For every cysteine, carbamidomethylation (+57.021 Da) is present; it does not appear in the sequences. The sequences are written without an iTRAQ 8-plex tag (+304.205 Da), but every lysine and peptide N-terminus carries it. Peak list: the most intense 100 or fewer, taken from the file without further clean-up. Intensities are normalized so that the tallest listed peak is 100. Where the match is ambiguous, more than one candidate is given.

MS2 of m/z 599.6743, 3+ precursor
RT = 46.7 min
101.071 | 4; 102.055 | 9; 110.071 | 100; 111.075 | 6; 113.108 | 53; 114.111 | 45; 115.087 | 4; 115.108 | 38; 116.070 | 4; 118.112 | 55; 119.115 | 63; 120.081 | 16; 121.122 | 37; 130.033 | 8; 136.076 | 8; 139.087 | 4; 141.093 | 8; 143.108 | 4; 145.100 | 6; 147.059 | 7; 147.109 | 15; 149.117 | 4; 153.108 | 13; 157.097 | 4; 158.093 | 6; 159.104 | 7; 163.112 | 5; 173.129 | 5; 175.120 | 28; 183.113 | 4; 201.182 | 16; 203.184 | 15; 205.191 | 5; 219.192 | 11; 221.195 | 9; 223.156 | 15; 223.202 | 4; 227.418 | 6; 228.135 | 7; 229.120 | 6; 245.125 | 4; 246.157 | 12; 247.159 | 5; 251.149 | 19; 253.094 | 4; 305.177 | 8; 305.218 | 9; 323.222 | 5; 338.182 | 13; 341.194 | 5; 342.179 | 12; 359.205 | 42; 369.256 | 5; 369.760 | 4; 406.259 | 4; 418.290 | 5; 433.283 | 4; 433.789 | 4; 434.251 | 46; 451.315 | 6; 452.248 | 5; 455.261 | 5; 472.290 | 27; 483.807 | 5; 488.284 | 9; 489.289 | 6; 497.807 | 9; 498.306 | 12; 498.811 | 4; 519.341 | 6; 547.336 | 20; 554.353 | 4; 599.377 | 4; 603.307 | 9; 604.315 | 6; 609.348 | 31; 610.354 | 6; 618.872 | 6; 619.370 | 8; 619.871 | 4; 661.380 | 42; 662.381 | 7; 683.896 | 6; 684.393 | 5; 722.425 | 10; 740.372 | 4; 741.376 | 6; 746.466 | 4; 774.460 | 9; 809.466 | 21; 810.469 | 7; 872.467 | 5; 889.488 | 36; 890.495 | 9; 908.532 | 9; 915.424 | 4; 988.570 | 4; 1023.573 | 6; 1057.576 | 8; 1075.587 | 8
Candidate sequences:
1. ELNLDVSIHLPSR [firm]
Modified residues: only the fixed ones | Calculated mass: 1796.0099 Da | Error: -4.9 ppm | Intensity explained: 70% | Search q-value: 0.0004 | Neutral mass: 1796.001 Da
Fragment annotation:
m/z 102.055: imm E
m/z 110.071: imm H
m/z 111.075: imm H iso1
m/z 113.108: reporter
m/z 114.111: reporter
m/z 115.108: reporter
m/z 118.112: reporter
m/z 119.115: reporter
m/z 121.122: reporter
m/z 158.093: y1-17
m/z 175.120: y1
m/z 223.156: internal IH-28
m/z 228.135: y4-17(2+)
m/z 229.120: internal LD
m/z 245.125: y2-17
m/z 251.149: internal IH
m/z 305.177: y5(2+)
m/z 338.182: internal SIH
m/z 341.194: y3-18
m/z 342.179: y3-17
m/z 359.205: y3
m/z 406.259: a1
m/z 434.251: b1
m/z 455.261: y4-17
m/z 472.290: y4
m/z 519.341: a2
m/z 547.336: b2
m/z 609.348: y5
m/z 610.354: y5 iso1
m/z 661.380: b3
m/z 662.381: b3 iso1
m/z 722.425: y6
m/z 774.460: b4
m/z 809.466: y7
m/z 810.469: y7 iso1
m/z 872.467: b5-17
m/z 889.488: b5
m/z 890.495: b5 iso1
m/z 908.532: y8
m/z 988.570: b6
m/z 1023.573: y9
m/z 1057.576: b7-18
m/z 1075.587: b7

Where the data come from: The sample was sourced from Capra hircus. Experimental condition: strain: Anhui white goat; material: ovary; itraq mix: prepubertal and pubertal ovaries. Enzymatic digestion was performed using trypsin. Mass spectrometer used: Q Exactive HF.